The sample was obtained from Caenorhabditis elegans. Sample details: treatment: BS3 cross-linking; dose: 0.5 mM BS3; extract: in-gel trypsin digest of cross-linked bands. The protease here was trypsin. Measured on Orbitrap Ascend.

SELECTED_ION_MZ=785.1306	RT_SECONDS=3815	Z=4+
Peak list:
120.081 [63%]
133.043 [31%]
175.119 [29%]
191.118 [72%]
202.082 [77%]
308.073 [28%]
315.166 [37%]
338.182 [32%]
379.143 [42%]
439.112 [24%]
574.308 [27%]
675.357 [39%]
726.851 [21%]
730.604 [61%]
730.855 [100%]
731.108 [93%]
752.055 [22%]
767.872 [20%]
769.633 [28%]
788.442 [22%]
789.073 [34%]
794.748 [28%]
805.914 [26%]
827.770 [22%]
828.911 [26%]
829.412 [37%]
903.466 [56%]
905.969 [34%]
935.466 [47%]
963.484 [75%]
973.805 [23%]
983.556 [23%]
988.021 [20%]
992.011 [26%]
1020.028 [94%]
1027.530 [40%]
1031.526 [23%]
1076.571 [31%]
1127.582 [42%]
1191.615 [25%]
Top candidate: AFC(cam)MM(ox)VQSLAINVHDLM(ox)LQDITHVYR
Confidence: 65%
Other candidates: AFC(cam)M(ox)MVQSLAINVHDLM(ox)LQDITHVYR - 30%
Protein: Condensin complex subunit 1 (dpy-28, Q9U2M1); Taxon: Caenorhabditis elegans
Ion assignments for the first candidate:
- y24 4+ isotope, 730.86
- y24 4+ 2nd isotope, 731.11
- a2, 191.12
- immonium F, 120.08
- y24 4+, 730.60
- y7, 903.47
- y15 2+, 935.47
- y19 2+, 1127.58
- b3, 379.14
- y17 2+, 1027.53
- y5, 675.36
- y13 2+ isotope, 829.41
- int. VQS, 315.17
- y2, 338.18
- immonium C(cam), 133.04
- y1, 175.12
- y20 3+, 794.75
- y4, 574.31
- y13 2+, 828.91
- y16 2+, 992.01
- y20 2+, 1191.62
- int. C(cam)MM(ox), 439.11
- y24 3+, 973.81
- y8, 1031.53
- y19 3+, 752.06
- y21 3+, 827.77
- y6, 788.44